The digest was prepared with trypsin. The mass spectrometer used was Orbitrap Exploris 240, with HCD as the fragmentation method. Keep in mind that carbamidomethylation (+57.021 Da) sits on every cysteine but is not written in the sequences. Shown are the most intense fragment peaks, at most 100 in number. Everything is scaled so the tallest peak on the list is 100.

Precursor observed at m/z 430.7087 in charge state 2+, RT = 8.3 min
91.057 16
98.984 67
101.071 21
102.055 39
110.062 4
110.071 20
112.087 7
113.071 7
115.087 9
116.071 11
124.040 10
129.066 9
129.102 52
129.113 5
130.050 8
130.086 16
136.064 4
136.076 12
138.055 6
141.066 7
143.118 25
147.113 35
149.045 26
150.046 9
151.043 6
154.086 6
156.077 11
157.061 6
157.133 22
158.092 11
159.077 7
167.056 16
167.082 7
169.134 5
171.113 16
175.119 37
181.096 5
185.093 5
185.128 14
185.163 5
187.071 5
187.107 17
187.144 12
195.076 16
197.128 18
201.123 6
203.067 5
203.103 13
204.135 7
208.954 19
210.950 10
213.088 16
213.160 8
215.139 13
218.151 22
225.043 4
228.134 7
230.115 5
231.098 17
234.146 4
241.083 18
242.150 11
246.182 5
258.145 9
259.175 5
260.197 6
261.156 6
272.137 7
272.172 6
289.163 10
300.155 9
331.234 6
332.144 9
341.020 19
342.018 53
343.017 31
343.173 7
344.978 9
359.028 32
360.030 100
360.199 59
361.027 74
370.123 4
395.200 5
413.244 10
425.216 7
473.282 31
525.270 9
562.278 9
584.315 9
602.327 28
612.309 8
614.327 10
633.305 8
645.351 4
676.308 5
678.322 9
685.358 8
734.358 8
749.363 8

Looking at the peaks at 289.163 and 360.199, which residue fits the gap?
The match is alanine (A): gap 71.036, residue mass 71.037.

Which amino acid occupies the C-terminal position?
Arginine (R).

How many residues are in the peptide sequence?
Peptide length = 7 residues.

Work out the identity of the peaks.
[(175.119, "y(1)+ +R"), (289.163, "y(2)+ +N"), (360.199, "y(3)+ +A"), (473.282, "y(4)+ +I"), (602.327, "y(5)+ +E"), (158.092, "y(1)-NH3+"), (272.137, "y(2)-NH3+"), (343.173, "y(3)-NH3+"), (584.315, "y(5)-H2O+"), (241.083, "b(2)-H2O+"), (370.123, "b(3)-H2O+"), (102.055, "a(1)+"), (231.098, "a(2)+"), (112.087, "R-NH3 immonium"), (129.113, "R immonium")]

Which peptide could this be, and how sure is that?
EEEIANR (very high)

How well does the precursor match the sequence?
The calculated m/z equals 430.7091; accordingly, the error equals -0.8 ppm.

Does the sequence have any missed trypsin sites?
Count: 0.

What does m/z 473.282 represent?
The peak at m/z 473.282 is y(4)+: the last 4 residues (IANR), charge 1+.